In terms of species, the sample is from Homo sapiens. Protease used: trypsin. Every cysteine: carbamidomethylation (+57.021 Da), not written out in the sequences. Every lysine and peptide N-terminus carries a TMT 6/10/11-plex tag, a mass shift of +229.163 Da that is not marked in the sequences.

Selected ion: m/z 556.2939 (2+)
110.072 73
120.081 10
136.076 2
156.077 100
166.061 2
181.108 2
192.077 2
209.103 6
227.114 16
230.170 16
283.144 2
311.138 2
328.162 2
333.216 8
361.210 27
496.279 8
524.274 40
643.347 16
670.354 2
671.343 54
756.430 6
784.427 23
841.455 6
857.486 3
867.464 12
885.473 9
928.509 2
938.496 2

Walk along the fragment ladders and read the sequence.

The neutral mass calculated from the precursor m/z 556.2939 and charge 2+ is 1110.573 Da.

Reading from the C-terminal end, the y series starts at water plus a proton (19.018):
y1 156.077: +137.059 = H
y2 227.114: +71.037 = A
y3 328.162: +101.048 = T
Spacing between the final y ion and MH+: 783.42 = residues not identified by this step

In the b series, reading runs from the N-terminus and begins at a proton (1.007):
b1 361.210: +360.203 = M with the terminal +229.16
b2 524.274: +163.064 = Y
b3 671.343: +147.069 = F
b4 784.427: +113.084 = L/I
b5 885.473: +101.046 = T
How far from the last b ion to MH+ minus water? 208.10 = a gap consistent with A + H

The matching peptide is MYFLTAH; 1110.573 Da is its calculated mass. Caveat: nothing in these steps tells L from I.

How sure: 99%
Fragment assignments:
156.077,y1
110.072,immonium H
671.343,b3
524.274,b2
361.210,b1
784.427,b4
227.114,y2
230.170,tag ion
643.347,a3
867.464,b5-H2O
120.081,immonium F
885.473,b5
333.216,a1
496.279,a2
756.430,a4
209.103,y2-H2O
328.162,y3
136.076,immonium Y
311.138,internal-YF
938.496,b6-H2O
283.144,internal-YF-CO